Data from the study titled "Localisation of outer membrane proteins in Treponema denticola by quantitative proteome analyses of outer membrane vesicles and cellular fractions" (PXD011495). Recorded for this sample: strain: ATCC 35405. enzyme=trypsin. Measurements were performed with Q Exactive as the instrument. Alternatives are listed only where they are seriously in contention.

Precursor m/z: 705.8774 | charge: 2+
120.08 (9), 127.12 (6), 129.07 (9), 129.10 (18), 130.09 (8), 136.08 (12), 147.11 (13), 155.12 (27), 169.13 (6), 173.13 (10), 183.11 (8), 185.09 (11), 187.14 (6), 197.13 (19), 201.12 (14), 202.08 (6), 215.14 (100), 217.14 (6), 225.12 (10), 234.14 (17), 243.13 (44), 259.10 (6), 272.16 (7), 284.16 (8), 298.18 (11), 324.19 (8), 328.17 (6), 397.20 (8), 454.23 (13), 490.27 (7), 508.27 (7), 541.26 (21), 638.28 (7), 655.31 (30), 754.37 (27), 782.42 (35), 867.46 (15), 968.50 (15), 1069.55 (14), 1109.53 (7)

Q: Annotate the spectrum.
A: 215.14: a2+; 243.13: b2+; 655.31: y6+; 754.37: y7+; 541.26: y5+; 129.10: y1-H2O+; 234.14: y2+; 968.50: y9+; 867.46: y8+; 1069.55: y10+; 201.12: int. VT; 454.23: y4+; 147.11: y1+; 136.08: immonium Y; 225.12: b2-H2O+; 173.13: int. VT-CO; 397.20: y3+; 130.09: y1-NH3+; 183.11: int. VT-H2O; 324.19: b3-H2O+; 638.28: y6-NH3+; 202.08: int. NS; 259.10: int. NSG

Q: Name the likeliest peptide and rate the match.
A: EIVTTLVNSGYSK
Reliability: 99%